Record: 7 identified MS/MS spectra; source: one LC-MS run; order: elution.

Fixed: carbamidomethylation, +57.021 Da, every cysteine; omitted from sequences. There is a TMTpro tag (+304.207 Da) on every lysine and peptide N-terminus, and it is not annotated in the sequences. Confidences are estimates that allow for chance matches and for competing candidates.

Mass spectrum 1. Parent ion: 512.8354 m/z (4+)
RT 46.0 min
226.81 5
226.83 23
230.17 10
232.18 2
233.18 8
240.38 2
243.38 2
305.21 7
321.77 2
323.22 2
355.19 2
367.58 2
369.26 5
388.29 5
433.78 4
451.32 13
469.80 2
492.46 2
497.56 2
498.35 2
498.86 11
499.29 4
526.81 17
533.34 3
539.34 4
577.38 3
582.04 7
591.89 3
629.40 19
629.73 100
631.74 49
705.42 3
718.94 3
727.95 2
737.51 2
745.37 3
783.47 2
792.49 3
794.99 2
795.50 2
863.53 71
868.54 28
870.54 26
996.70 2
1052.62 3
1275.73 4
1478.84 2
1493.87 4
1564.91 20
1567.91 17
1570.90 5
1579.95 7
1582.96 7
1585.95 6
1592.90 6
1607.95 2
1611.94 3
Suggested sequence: KEADLKK, 0.90
Mods: only the fixed ones
Calculated monoisotopic mass: 2047.3148 Da
Backbone bonds with an ion: 4 of 6
Taxon: Bdellovibrio bacteriovorus
Assignments: {"305.21": "whole tag", "369.26": "b1^2", "433.78": "b2^2", "451.32": "y1", "498.86": "y3^2", "526.81": "b4^2", "533.34": "b6^3", "591.89": "y5^2", "737.51": "b1", "996.70": "y3", "1052.62": "b4"}

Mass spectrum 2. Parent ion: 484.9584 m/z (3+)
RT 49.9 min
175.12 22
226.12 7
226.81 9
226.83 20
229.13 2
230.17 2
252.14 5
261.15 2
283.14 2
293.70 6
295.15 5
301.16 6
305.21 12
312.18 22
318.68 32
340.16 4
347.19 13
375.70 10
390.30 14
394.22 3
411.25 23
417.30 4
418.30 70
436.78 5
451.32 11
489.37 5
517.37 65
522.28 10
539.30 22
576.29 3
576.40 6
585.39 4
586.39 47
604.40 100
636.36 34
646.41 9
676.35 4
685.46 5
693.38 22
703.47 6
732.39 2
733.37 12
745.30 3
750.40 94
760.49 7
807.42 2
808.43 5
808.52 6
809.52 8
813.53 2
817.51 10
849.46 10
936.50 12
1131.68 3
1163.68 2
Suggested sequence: LVSVGGPQVHR, 0.99
Mods: only the fixed ones
Calculated monoisotopic mass: 1451.8533 Da
Backbone bonds with an ion: 10 of 10
Taxon: Bdellovibrio bacteriovorus
Assignments: {"175.12": "y1", "226.12": "internal PQ", "283.14": "internal GPQ", "295.15": "y2-NH3", "305.21": "whole tag", "312.18": "y2", "318.68": "y5^2", "340.16": "internal GGPQ", "347.19": "y6^2", "375.70": "y7^2", "390.30": "a1", "394.22": "y3-NH3", "411.25": "y3", "418.30": "b1", "489.37": "a2", "517.37": "b2", "522.28": "y4-NH3", "539.30": "y4", "576.40": "a3", "586.39": "b3-H2O", "604.40": "b3", "636.36": "y5", "676.35": "y6-NH3", "685.46": "b4-H2O", "693.38": "y6", "703.47": "b4", "733.37": "y7-NH3", "750.40": "y7", "760.49": "b5", "817.51": "b6", "849.46": "y8", "936.50": "y9"}

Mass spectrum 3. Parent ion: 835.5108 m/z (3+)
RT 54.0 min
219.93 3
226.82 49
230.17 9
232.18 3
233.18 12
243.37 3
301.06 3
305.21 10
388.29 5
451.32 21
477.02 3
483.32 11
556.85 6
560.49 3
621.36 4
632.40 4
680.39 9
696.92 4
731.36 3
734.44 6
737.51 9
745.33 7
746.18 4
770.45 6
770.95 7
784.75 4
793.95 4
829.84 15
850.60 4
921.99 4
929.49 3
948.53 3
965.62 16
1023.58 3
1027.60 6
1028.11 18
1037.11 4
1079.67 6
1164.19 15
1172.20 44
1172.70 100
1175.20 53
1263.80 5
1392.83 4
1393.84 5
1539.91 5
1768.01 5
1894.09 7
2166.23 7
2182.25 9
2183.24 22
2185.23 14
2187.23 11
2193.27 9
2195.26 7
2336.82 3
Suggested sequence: KIDNALEKNDK, 0.99
Mods: only the fixed ones
Calculated monoisotopic mass: 2503.5116 Da
Backbone bonds with an ion: 8 of 10
Taxon: Bdellovibrio bacteriovorus
Assignments: {"305.21": "whole tag", "451.32": "y1", "483.32": "b3^2", "556.85": "y4^2", "621.36": "y5^2", "632.40": "b6^2", "680.39": "y3", "696.92": "b7^2", "737.51": "b1", "770.45": "y8^2", "770.95": "y8^2 iso1", "829.84": "precursor-NH3^3", "850.60": "b2", "965.62": "b3", "1027.60": "b10^2", "1079.67": "b4", "1392.83": "b7", "1393.84": "b7 iso1", "1539.91": "y8", "1768.01": "y10"}

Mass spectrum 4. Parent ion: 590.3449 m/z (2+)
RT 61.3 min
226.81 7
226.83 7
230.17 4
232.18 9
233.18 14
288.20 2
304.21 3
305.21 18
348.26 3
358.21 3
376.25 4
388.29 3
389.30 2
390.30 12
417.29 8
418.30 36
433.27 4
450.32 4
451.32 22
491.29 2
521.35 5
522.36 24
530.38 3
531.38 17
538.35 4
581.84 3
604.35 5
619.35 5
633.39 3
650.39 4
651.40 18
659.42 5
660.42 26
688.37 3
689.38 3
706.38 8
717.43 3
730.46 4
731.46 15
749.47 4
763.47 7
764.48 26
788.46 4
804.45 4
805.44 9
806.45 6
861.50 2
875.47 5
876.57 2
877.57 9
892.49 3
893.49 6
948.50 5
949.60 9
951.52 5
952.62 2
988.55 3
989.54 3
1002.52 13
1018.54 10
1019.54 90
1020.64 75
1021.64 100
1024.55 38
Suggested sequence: AGWSVSIR, 0.90
Mods: only the fixed ones
Calculated monoisotopic mass: 1178.6732 Da
Backbone bonds with an ion: 6 of 7
Taxon: Bdellovibrio bacteriovorus
Assignments: {"288.20": "y2", "305.21": "whole tag", "348.26": "a1", "358.21": "y3-NH3", "376.25": "b1", "433.27": "b2", "581.84": "precursor-NH3^2", "619.35": "b3", "688.37": "b4-H2O", "706.38": "b4", "804.45": "y7", "805.44": "b5", "892.49": "b6"}

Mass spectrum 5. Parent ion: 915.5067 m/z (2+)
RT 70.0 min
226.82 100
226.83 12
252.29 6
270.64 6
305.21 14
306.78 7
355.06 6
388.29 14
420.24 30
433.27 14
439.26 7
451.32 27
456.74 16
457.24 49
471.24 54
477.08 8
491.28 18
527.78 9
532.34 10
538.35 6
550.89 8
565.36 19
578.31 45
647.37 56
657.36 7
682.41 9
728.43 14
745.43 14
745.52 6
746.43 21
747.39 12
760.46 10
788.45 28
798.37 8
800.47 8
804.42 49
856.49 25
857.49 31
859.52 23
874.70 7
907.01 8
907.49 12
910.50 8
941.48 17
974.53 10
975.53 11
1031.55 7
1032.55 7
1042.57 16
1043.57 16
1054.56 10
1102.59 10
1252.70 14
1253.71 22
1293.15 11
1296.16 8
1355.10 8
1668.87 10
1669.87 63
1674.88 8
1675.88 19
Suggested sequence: DASPLWGAYNK, 0.99
Mods: only the fixed ones
Calculated monoisotopic mass: 1828.9969 Da
Backbone bonds with an ion: 9 of 10
Taxon: Bdellovibrio bacteriovorus
Assignments: {"305.21": "whole tag", "420.24": "b1", "451.32": "y1", "491.28": "b2", "565.36": "y2", "578.31": "b3", "657.36": "b4-H2O", "728.43": "y3", "760.46": "a5", "788.45": "b5", "856.49": "y5", "974.53": "b6", "975.53": "b6 iso1", "1031.55": "b7", "1032.55": "b7 iso1", "1042.57": "y6", "1043.57": "y6 iso1", "1102.59": "b8", "1252.70": "y8"}

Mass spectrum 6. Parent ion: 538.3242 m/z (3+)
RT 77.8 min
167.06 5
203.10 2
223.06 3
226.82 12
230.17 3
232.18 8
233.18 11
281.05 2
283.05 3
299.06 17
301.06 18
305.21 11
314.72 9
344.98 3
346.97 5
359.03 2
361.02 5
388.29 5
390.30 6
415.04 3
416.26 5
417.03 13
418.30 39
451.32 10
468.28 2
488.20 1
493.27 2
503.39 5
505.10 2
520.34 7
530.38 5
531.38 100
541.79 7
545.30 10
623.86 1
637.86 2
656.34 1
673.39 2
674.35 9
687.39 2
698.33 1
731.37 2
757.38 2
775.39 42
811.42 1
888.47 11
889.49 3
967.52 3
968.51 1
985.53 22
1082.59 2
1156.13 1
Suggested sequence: LLPPITEEQIR, 0.99
Mods: only the fixed ones
Calculated monoisotopic mass: 1611.9520 Da
Backbone bonds with an ion: 8 of 10
Taxon: Bdellovibrio bacteriovorus
Assignments: {"305.21": "whole tag", "390.30": "a1", "416.26": "y3", "418.30": "b1", "488.20": "internal TEEQ", "493.27": "y8^2", "503.39": "a2", "531.38": "b2", "541.79": "y9^2", "545.30": "y4", "656.34": "y5-H2O", "674.35": "y5", "698.33": "internal PITEEQ", "757.38": "y6-H2O", "775.39": "y6", "888.47": "y7", "967.52": "y8-H2O", "968.51": "y8-NH3", "985.53": "y8", "1082.59": "y9"}

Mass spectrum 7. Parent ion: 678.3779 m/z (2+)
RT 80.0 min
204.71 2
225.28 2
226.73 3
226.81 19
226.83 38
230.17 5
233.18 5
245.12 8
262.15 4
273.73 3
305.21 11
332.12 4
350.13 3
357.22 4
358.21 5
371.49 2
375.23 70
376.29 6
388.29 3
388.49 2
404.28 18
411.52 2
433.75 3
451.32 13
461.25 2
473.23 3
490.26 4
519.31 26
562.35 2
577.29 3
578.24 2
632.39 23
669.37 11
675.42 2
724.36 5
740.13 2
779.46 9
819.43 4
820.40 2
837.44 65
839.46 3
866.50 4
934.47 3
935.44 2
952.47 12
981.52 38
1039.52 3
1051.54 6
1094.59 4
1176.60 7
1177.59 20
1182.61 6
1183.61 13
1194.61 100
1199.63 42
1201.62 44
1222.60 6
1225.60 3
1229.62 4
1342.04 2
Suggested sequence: VDLFSDLSR, 0.99
Mods: only the fixed ones
Calculated monoisotopic mass: 1354.7417 Da
Backbone bonds with an ion: 7 of 8
Taxon: Bdellovibrio bacteriovorus
Assignments: {"245.12": "y2-NH3", "262.15": "y2", "305.21": "whole tag", "332.12": "internal FSD-H2O", "350.13": "internal FSD", "357.22": "y3-H2O", "358.21": "y3-NH3", "375.23": "y3", "376.29": "a1", "404.28": "b1", "473.23": "y4-NH3", "490.26": "y4", "519.31": "b2", "577.29": "y5", "632.39": "b3", "669.37": "precursor-H2O^2", "724.36": "y6", "779.46": "b4", "819.43": "y7-H2O", "837.44": "y7", "866.50": "b5", "934.47": "y8-H2O", "935.44": "y8-NH3", "952.47": "y8", "981.52": "b6", "1094.59": "b7"}

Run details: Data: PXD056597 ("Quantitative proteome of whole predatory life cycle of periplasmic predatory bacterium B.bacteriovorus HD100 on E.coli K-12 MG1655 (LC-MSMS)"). Sample species: Bdellovibrio bacteriovorus HD100. Recorded for this sample: strain: HD100 and K-12 MG1655; material: cell pellet; genotype: wild type; medium: Ca/HEPES buffer. Digestion protease: trypsin. Data were collected on Orbitrap Fusion Lumos.